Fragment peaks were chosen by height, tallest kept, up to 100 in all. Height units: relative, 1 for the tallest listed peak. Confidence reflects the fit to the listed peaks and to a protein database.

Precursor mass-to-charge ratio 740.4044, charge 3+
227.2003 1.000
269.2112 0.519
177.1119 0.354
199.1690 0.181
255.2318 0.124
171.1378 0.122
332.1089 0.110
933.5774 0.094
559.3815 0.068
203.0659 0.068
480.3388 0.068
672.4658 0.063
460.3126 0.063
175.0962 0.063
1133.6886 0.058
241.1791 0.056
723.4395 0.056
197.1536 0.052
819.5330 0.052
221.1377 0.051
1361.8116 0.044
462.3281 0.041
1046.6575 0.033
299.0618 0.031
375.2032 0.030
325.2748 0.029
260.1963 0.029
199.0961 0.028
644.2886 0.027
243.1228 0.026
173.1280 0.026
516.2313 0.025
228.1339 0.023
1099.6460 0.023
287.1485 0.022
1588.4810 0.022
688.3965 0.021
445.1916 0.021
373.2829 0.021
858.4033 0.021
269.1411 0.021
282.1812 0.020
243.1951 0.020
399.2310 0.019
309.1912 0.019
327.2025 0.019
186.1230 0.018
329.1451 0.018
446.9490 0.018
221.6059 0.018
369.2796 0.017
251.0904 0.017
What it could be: no reliable match
Neutral mass: 2218.191 Da

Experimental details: This sample is of Drosophila melanogaster origin. Sample details: material: ovary; genotype: transgenic Zucchini-TurboID; treatment: bait: Zucchini-TurboID; extract: streptavidin-enriched biotinylated peptides. Digestion of the proteins employed trypsin. Instrument: Orbitrap Eclipse (fragmentation by HCD).